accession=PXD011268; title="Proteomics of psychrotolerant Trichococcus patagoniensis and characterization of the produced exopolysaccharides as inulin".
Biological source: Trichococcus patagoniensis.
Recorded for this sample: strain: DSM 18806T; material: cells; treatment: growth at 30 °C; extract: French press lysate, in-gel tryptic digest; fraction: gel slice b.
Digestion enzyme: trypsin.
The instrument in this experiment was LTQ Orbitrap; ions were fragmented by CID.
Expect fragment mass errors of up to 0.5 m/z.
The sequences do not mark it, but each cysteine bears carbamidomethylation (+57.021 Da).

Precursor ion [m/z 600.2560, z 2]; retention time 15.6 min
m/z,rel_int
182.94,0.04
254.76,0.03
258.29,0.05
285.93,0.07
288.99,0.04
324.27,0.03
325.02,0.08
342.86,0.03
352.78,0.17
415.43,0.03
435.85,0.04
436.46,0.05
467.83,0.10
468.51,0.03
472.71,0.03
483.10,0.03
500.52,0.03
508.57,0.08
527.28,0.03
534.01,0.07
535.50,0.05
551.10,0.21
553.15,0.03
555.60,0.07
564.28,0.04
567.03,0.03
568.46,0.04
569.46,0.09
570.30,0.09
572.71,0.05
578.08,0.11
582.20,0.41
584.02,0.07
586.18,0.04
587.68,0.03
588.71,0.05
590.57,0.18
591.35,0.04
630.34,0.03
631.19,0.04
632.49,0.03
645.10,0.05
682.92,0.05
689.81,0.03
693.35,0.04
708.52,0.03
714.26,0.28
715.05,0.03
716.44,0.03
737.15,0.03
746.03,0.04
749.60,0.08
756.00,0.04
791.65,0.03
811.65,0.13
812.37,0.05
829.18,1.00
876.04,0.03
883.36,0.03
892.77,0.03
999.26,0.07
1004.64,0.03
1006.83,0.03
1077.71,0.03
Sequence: EAGIDYDM[+15.9949]NR (very high, 99%)
Modifications: oxidation on M8 | Chemical formula: C48H74N14O20S | Precursor error: +4.2 ppm | Explained intensity: 35% | Backbone bonds with an ion: 5 of 9 | Protein's organism: Trichococcus patagoniensis | Observed mass: 1198.497 Da
Interpreted peaks: 182.94 -> b2-H2O; 288.99 -> y2; 534.01 -> y4-NH3; 551.10 -> y4; 631.19 -> b6-H2O; 714.26 -> y5; 829.18 -> y6; 999.26 -> y8